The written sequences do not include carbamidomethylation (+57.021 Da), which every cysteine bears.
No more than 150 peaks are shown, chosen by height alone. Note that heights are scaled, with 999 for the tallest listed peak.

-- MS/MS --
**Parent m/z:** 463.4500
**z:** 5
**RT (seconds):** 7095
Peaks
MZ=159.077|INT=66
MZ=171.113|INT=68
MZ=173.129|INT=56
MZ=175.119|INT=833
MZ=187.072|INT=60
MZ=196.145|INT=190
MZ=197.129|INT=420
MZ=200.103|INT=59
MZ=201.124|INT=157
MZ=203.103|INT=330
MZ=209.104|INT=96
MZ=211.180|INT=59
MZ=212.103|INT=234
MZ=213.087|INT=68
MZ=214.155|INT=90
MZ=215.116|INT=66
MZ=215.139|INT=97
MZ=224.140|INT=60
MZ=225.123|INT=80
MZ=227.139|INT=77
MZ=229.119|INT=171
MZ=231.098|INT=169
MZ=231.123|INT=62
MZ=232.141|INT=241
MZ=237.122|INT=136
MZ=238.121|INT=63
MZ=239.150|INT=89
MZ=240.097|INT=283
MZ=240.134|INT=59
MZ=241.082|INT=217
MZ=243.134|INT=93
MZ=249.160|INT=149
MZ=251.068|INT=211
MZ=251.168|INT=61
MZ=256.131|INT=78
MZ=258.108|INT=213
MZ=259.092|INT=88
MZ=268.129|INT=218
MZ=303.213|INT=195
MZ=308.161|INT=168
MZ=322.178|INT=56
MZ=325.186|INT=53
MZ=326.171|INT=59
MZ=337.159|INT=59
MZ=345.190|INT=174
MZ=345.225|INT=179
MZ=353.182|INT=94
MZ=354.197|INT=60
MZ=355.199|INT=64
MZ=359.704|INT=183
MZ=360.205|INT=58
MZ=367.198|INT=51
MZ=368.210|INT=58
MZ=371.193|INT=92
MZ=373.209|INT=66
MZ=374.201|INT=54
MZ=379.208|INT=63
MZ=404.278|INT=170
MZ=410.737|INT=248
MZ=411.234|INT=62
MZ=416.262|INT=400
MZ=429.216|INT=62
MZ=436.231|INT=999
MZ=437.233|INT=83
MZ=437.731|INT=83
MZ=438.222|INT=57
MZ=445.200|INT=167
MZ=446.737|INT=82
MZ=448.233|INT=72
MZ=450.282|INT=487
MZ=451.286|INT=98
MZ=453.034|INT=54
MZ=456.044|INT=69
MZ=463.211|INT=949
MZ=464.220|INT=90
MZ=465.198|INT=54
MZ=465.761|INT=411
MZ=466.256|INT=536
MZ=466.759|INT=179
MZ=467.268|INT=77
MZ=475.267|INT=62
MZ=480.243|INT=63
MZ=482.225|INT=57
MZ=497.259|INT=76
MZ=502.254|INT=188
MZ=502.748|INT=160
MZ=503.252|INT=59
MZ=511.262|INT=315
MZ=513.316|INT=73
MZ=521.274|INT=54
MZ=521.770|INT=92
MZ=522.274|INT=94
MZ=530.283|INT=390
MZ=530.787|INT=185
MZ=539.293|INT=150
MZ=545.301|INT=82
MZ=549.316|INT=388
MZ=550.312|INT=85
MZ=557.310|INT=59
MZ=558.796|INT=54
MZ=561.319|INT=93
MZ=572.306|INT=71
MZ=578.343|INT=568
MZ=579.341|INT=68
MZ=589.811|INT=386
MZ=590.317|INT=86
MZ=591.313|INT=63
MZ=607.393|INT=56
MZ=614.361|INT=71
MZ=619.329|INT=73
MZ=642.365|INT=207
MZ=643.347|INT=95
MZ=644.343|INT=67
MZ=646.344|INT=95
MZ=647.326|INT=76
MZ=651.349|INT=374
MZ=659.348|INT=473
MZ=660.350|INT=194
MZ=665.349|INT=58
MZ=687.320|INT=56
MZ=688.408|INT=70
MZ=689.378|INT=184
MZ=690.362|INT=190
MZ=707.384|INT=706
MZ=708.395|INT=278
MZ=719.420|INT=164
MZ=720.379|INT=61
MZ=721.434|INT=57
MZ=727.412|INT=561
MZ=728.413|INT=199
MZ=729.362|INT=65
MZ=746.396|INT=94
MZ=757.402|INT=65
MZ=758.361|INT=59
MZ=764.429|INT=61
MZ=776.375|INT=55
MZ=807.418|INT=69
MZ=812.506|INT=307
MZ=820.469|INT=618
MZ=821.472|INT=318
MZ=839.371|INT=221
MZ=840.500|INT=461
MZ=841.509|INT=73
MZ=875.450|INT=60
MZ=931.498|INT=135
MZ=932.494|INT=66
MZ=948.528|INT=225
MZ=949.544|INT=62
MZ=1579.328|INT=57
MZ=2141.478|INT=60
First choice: QKHAQAVEELTEQLEQFKR as its M+1 isotope
ID confidence: 90%
Alternatives: none
PTMs: none
Cleavages seen: 11 of 18
Observed mass: 2312.214 Da (M+1 peak)
Order not fixed by the main ion series: Q1-E8
Peak identities: {"171.11": "int. AV", "175.12": "y1", "197.13": "int. LT-H2O", "200.10": "int. AQ", "201.12": "int. VE-CO", "203.10": "int. TE-CO", "209.10": "int. HA", "213.09": "int. TE-H2O", "215.14": "int. LT", "225.12": "int. EL-H2O", "229.12": "int. VE", "231.10": "int. TE", "239.15": "b2-H2O", "240.10": "int. EQ-H2O", "240.13": "b2-NH3", "241.08": "int. EE-H2O", "243.13": "int. EL", "258.11": "int. EQ", "259.09": "int. EE", "303.21": "y2", "345.19": "y5-H2O^2+", "353.18": "int. EQL-H2O", "354.20": "y5^2+", "371.19": "int. EQL", "373.21": "b7-H2O^2+", "410.74": "y6^2+", "411.23": "y6^2+ 13C", "437.73": "b8-H2O^2+", "438.22": "b8-NH3^2+", "446.74": "b8^2+", "448.23": "b4-NH3", "450.28": "y3", "451.29": "y3 13C", "465.76": "y7-H2O^2+", "466.26": "y7-NH3^2+", "466.76": "y7-NH3^2+ 13C", "502.25": "b9-H2O^2+", "502.75": "b9-NH3^2+", "503.25": "b9-NH3^2+ 13C", "511.26": "b9^2+", "530.28": "y8-H2O^2+", "530.79": "y8-H2O^2+ 13C", "539.29": "y8^2+", "558.80": "b10-H2O^2+", "561.32": "y4-NH3", "578.34": "y4", "579.34": "y4 13C", "589.81": "y9^2+", "590.32": "y9^2+ 13C", "647.33": "b6-NH3", "689.38": "y5-H2O", "690.36": "y5-NH3", "707.38": "y5", "746.40": "b7-NH3", "820.47": "y6", "821.47": "y6 13C", "875.45": "b8-NH3", "931.50": "y7-NH3", "932.49": "y7-NH3 13C", "948.53": "y7"}

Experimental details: The biological source of the sample is Homo sapiens. Recorded for this sample: material: colon mucosa biopsy (sigmoid); clinical group: ulcerative colitis (non-inflamed tissue); method: nanoLC C18, Q Exactive Plus, positive DDA, label-free. Digested with trypsin. Fragmentation used: HCD.